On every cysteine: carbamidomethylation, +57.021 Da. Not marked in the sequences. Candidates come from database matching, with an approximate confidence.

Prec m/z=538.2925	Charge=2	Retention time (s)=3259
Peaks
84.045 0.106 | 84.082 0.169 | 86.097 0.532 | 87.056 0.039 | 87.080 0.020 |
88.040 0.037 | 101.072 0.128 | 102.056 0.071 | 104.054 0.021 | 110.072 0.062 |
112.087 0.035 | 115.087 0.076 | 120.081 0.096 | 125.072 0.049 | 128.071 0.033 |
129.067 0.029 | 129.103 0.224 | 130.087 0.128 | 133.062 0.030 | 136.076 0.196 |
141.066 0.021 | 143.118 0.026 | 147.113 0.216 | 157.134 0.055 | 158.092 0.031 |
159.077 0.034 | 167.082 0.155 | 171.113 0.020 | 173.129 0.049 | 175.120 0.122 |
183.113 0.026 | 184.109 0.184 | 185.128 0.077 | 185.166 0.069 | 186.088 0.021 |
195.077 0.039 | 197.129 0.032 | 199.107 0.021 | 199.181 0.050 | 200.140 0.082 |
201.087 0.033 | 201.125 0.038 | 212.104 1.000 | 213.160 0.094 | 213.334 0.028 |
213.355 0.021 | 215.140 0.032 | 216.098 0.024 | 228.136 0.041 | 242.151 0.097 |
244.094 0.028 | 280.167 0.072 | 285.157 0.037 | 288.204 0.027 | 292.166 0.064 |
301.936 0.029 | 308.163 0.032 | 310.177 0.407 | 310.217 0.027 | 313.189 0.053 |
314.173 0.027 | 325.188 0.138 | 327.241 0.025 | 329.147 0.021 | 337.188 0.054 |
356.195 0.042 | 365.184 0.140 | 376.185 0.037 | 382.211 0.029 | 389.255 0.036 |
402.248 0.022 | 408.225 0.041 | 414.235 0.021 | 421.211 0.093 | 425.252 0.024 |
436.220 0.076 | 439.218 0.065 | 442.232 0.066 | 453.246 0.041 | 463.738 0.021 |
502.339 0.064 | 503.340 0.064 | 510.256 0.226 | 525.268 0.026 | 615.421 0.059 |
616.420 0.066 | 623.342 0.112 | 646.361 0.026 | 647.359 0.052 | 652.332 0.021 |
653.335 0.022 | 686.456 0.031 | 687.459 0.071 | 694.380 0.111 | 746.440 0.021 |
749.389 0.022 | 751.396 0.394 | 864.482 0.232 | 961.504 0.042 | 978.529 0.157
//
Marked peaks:
y1: 147.113
y2: 310.177
y3: 439.218
y4: 510.256
y5: 623.342
y6: 694.380
y7: 751.396
y8: 864.482
y9: 978.529
b2: 212.104
b3: 325.188
b4: 382.211
b5: 453.246
y1-H2O: 129.103
y1-NH3: 130.087
y2-H2O: 292.166
y3-H2O: 421.211
y9-NH3: 961.504
b2-NH3: 195.077
b3-NH3: 308.163
b4-NH3: 365.184
b5-NH3: 436.220
b8-NH3: 749.389
a2: 184.109
a5: 425.252
internal GA-CO: 101.072
internal GA: 129.067
internal LG-CO: 143.118
internal AI-CO: 157.134
internal LG: 171.113
internal AI: 185.128
internal NL-CO: 200.140
internal AE: 201.087
internal NL: 228.136
internal LGA: 242.151
internal NLG: 285.157
internal GAIA: 313.189
internal IAE: 314.173
internal NLGA: 356.195
imm E-H2O: 84.045
imm K-NH3: 84.082
imm L/I: 86.097
imm N: 87.056
imm E: 102.056
imm Y: 136.076
Putative peptide: PNLGAIAEYK (99%)
Elemental formula: C49H78N12O15; Share of listed intensity explained: 72%; Bond coverage: 9 of 9; Precursor neutral mass: 1074.570 Da

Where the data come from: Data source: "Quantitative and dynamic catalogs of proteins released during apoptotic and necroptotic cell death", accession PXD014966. Sample origin: Homo sapiens. Sample details: time: 7 h; method: label-free. Digestion protease: trypsin. Frag. method: HCD.